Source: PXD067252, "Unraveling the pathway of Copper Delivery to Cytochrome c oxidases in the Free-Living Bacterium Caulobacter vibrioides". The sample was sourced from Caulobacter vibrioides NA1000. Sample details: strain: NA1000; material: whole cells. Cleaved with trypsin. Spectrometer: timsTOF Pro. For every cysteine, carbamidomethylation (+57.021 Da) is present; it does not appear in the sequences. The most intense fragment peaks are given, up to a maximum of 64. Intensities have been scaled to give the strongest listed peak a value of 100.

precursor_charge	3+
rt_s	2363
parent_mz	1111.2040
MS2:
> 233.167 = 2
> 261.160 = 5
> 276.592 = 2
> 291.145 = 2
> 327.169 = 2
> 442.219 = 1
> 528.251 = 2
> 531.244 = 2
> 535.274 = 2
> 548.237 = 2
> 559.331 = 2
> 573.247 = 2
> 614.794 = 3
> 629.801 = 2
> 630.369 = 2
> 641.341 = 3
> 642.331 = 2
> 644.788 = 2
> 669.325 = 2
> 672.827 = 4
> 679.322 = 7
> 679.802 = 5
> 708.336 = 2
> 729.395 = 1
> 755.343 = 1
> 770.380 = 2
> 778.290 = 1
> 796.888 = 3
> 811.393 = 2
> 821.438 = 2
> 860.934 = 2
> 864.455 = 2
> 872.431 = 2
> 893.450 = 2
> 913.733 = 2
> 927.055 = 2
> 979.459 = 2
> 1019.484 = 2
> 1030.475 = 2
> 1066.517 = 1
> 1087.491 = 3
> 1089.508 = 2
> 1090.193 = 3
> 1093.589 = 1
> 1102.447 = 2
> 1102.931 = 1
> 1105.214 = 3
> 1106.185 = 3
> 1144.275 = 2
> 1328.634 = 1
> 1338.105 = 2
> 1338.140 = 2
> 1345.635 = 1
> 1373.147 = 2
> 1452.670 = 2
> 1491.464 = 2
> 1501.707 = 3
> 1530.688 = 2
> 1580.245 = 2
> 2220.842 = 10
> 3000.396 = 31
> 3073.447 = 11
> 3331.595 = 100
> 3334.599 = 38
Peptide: FLAPGTAYAHIAM(ox)EQAIADSGLSETELSHER
Conf.: 0.45
Alternatives: FLAPGTAYAHIAM(ox)EQAIADSGLSETEISHER (0.45)
Leucine and isoleucine cannot be told apart here.
Observed mass: 3330.590 Da
Assigned peaks (top candidate): 233.17 a2 | 261.16 b2 | 528.25 y4 | 641.34 y5 | 672.83 y12 2+ | 770.38 y6 | 1066.52 b21 2+ | 1087.49 y9 | 1105.21 prec-H2O 3+ | 1328.63 y24-H2O 2+ | 1373.15 y25 2+ | 1530.69 y14 | 3000.40 y28 | 3331.60 prec